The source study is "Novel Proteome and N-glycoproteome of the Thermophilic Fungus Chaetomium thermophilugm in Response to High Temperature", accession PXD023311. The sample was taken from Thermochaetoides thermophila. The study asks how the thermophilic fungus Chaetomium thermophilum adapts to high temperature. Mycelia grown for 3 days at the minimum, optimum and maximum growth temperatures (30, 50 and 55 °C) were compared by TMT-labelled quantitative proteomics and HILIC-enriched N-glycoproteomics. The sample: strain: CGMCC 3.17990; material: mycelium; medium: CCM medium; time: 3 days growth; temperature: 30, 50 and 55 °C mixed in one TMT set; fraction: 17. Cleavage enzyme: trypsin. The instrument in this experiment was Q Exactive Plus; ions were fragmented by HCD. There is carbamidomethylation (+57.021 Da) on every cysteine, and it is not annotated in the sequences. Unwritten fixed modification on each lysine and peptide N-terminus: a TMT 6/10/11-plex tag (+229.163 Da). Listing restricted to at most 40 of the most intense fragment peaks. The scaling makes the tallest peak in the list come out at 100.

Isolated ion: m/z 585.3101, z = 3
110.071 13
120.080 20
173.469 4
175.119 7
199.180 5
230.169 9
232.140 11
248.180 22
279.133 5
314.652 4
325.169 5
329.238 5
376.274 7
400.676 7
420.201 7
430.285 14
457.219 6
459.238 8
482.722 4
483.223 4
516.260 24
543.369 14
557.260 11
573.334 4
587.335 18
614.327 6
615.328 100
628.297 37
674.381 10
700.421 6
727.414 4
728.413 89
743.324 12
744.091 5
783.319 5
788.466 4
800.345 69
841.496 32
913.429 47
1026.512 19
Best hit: NDGVILLGDAHNMR, probability 99%
Modified residues: only the fixed ones | Calculated monoisotopic mass: 1752.9144 Da | Precursor error: -3.4 ppm | Intensity explained: 78% | Protein match: Squalene monooxygenase (CTHT_0032780, G0S5A1) | Order not fixed by the main ion series: N1-D2, N12-M13
Ion assignments: {"110.071": "immonium H", "175.119": "y1", "230.169": "intact tag", "279.133": "y4 2+", "314.652": "y5 2+", "400.676": "y7 2+", "420.201": "y3", "457.219": "y8 2+", "459.238": "b2", "516.260": "b3", "557.260": "y4", "587.335": "a4", "615.328": "b4", "628.297": "y5", "700.421": "a5", "728.413": "b5", "743.324": "y6", "783.319": "y7-NH3", "800.345": "y7", "841.496": "b6", "913.429": "y8", "1026.512": "y9"}